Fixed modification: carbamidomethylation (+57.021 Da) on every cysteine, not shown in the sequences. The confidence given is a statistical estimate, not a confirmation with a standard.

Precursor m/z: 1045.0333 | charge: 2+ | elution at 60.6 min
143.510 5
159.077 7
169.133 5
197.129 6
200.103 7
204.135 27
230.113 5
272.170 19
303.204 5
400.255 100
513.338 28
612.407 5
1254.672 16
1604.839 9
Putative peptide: SAAQQSSGSGQQFNVVLPVGK (prob. 90%)
Modified residues: none; Formula: C89H145N27O31; Theoretical neutral mass: 2088.0600 Da; Matched intensity: 80%; Bonds covered: 7 of 20; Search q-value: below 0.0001; Precursor neutral mass: 2088.052 Da; Residues whose order the peaks leave open: S1-A2, Q4-V15, G20-K21
Peak identities: y2 at 204.135, y3 at 303.204, y4 at 400.255, y5 at 513.338, y6 at 612.407, b2 at 159.077, b3 at 230.113, internal PV-CO at 169.133, internal PV at 197.129, internal AQ at 200.103

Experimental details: The sample material stems from Microbacterium sp. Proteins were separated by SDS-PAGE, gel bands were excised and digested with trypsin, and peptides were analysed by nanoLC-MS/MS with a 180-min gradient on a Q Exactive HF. Sample details: strain: HG3. Proteins were cut into peptides with trypsin. Mass spectrometer: Q Exactive HF.